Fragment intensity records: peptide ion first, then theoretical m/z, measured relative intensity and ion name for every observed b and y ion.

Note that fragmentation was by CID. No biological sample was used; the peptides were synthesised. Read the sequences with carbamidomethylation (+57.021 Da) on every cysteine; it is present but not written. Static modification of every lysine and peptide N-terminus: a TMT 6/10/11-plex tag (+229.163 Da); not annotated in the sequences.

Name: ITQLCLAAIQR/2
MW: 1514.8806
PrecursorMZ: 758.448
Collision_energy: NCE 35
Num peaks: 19
303.178 5 y2
343.254 42 b1
416.262 8 y3
444.302 17 b2
487.299 16 y4
558.336 15 y5
572.361 32 b3
671.420 15 y6
685.445 31 b4
831.451 33 y7
845.475 27 b5
944.535 28 y8
958.559 19 b6
1029.596 30 b7
1072.593 22 y9
1100.634 36 b8
1173.641 100 y10
1213.718 20 b9
1341.776 14 b10

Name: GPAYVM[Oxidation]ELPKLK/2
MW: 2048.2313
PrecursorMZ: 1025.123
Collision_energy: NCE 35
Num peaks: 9
618.345 2 b4
717.413 2 b5
837.489 1 b11++
882.031 1 y11++
943.670 6 y4
993.491 100 b7
1056.755 2 y5
1106.575 2 b8
1332.833 1 y7

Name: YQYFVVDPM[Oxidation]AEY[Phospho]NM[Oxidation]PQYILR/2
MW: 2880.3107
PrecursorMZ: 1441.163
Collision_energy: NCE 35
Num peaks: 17
521.292 2 b2
684.355 5 b3
789.462 4 y6
831.424 10 b4
930.492 15 b5
936.497 1 y7
1029.561 17 b6
1144.588 100 b7
1241.640 1 b8
1293.570 2 y9
1388.676 2 b9
1493.649 2 y11
1588.755 1 b11
1640.685 5 y12
1737.738 31 y13
1852.765 4 y14
1951.833 2 y15

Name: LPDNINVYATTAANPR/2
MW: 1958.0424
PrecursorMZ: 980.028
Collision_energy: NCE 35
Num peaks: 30
343.254 28 b1
386.215 2 y3
440.307 3 b2
457.252 3 y4
528.289 3 y5
555.334 43 b3
629.337 5 y6
669.377 11 b4
730.384 10 y7
760.379 2 y14++
782.461 10 b5
801.421 15 y8
808.905 7 y15++
896.504 16 b6
964.485 25 y9
995.572 12 b7
1063.553 10 y10
1158.636 8 b8
1177.596 30 y11
1229.673 6 b9
1290.680 9 y12
1330.720 3 b10
1404.723 60 y13
1431.768 1 b11
1502.805 3 b12
1519.750 2 y14
1573.842 4 b13
1616.803 100 y15
1687.885 6 b14
1784.938 2 b15

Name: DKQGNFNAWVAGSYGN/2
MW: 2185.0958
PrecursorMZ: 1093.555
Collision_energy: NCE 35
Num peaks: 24
345.197 6 b1
497.199 1 y5
568.236 6 y6
667.305 43 y7
702.455 3 b2
760.407 66 b9++
809.941 100 b10++
830.514 6 b3
845.459 82 b11++
853.384 5 y8
873.970 32 b12++
887.535 3 b4
917.486 38 b13++
924.421 1 y9
999.018 21 b14++
1001.578 7 b5
1027.528 39 b15++
1148.646 7 b6
1262.689 12 b7
1333.726 24 b8
1519.806 25 b9
1618.874 25 b10
1689.911 5 b11
1841.913 5 y15

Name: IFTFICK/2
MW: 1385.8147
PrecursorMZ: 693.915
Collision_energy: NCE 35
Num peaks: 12
343.254 47 b1
376.276 16 y1
490.323 40 b2
536.306 53 y2
591.370 28 b3
649.390 39 y3
738.439 27 b4
796.459 39 y4
851.523 28 b5
897.507 47 y5
1011.553 9 b6
1044.575 100 y6

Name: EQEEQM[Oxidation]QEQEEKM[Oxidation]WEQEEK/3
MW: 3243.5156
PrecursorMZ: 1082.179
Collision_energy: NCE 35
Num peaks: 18
376.276 17 y1
505.318 17 y2
616.314 17 b3
745.357 17 b4
762.419 33 y4
791.421 33 y8++
873.415 17 b5
891.462 17 y5
984.493 33 y11++
1010.980 33 b12++
1020.451 17 b6
1049.014 100 y12++
1177.538 17 b14++
1242.059 50 b15++
1306.088 17 b16++
1315.112 17 y16++
1370.610 33 b17++
1435.131 17 b18++

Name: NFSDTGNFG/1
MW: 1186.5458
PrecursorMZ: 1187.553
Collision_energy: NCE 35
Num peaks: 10
344.213 4 b1
491.282 13 b2
578.314 11 b3
693.341 100 b4
697.279 2 y7
794.388 22 b5
844.347 1 y8
851.410 14 b6
965.453 63 b7
1112.521 80 b8

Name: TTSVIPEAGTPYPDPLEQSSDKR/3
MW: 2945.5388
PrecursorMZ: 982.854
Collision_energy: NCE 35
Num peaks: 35
432.266 2 b2
475.267 5 y6++
519.298 5 b3
532.377 18 y2
539.788 2 y7++
618.366 16 b4
644.857 100 y9++
647.404 1 y3
702.370 1 y10++
731.450 39 b5
734.436 1 y4
750.896 15 y11++
821.468 2 y5
832.428 2 y12++
880.954 18 y13++
931.478 5 y14++
949.526 4 y6
957.545 9 b7
959.989 4 y15++
995.508 8 y16++
1028.583 4 b8
1060.029 1 y17++
1078.569 2 y7
1085.604 3 b9
1108.555 37 y18++
1165.097 9 y19++
1186.652 13 b10
1258.147 2 y21++
1288.706 14 y9
1308.671 4 y22++
1386.721 3 b22++
1446.768 4 b12
1500.786 7 y11
1658.848 30 b14
1760.902 3 y13

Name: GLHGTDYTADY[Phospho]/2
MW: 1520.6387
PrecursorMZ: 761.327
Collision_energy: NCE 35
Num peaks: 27
262.048 2 y1
287.192 3 b1
348.206 2 b5++
377.074 4 y2
400.276 2 b2
405.719 46 b6++
448.112 3 y3
487.251 9 b7++
537.335 8 b3
537.775 11 b8++
549.159 7 y4
573.293 11 b9++
594.356 2 b4
618.234 8 y10++
630.807 100 b10++
695.404 13 b5
712.223 11 y5
810.431 6 b6
827.250 7 y6
928.297 7 y7
973.494 7 b7
985.319 2 y8
1074.542 6 b8
1122.378 6 y9
1145.579 9 b9
1235.462 2 y10
1260.606 2 b10

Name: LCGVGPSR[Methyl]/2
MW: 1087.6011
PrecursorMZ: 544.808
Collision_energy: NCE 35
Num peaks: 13
189.135 30 y1
343.254 57 b1
373.219 11 y3
430.241 31 y4
503.285 29 b2
529.309 25 y5
560.306 25 b3
586.331 35 y6
659.375 87 b4
716.396 88 b5
746.361 100 y7
813.449 4 b6
900.481 74 b7

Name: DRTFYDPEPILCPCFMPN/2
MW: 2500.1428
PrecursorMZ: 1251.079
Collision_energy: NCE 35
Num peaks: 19
732.372 1 b10++
749.414 2 b4
765.306 5 y6
868.929 2 b12++
912.478 4 b5
925.336 3 y7
997.471 5 b14++
1027.505 100 b6
1038.421 1 y8
1071.005 16 b15++
1078.984 2 y17++
1124.557 1 b7
1136.526 33 b16++
1185.052 6 b17++
1253.600 2 b8
1463.737 4 b10
1474.653 22 y12
1576.821 7 b11
1736.852 3 b12

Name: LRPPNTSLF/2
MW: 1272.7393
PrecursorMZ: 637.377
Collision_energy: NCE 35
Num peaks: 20
279.170 5 y2
343.254 45 b1
347.234 2 b4++
366.202 1 y3
404.256 10 b5++
454.779 11 b6++
466.253 1 y8++
467.250 10 y4
498.295 82 b7++
499.355 28 b2
554.837 100 b8++
581.293 3 y5
596.408 1 b3
678.346 1 y6
775.398 38 y7
807.504 6 b5
908.552 5 b6
931.500 12 y8
995.584 19 b7
1108.668 7 b8

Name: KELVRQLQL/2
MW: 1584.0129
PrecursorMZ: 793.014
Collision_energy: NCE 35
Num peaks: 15
464.815 4 b4++
542.866 16 b5++
587.428 12 b1
606.895 13 b6++
657.404 10 y5
663.437 37 b7++
716.471 21 b2
727.466 100 b8++
756.473 5 y6
829.555 6 b3
869.557 18 y7
928.623 9 b4
998.599 12 y8
1084.724 4 b5
1325.867 4 b7